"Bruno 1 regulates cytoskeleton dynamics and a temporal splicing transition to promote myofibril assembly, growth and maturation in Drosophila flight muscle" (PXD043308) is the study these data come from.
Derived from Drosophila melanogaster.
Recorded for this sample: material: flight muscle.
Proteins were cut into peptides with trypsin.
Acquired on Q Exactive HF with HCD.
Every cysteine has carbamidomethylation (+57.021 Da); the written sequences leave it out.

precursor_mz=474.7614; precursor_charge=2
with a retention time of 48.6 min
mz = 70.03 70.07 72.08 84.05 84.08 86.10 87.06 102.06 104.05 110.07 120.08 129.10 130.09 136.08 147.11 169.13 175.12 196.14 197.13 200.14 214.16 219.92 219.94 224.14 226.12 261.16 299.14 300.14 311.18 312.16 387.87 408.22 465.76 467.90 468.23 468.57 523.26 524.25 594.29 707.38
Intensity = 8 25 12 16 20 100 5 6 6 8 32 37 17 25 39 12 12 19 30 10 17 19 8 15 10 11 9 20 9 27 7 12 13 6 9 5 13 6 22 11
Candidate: QLLADFNK, 99%
Calculated mass: 947.5076 Da
Share of listed intensity explained: 53%
From protein: RH48588p (AIMP3, Q8MTU4)
Location: 113-120
Protein's organism: Drosophila melanogaster
Observed mass: 947.508 Da
Identified fragments: [(147.11, "y1"), (261.16, "y2"), (408.22, "y3"), (594.29, "y5"), (707.38, "y6"), (129.10, "y1-H2O"), (130.09, "y1-NH3"), (224.14, "b2-H2O"), (214.16, "a2"), (465.76, "prec-H2O^2"), (84.05, "Q-NH3 immonium"), (84.08, "K-NH3 immonium"), (86.10, "L/I immonium"), (87.06, "N immonium"), (120.08, "F immonium")]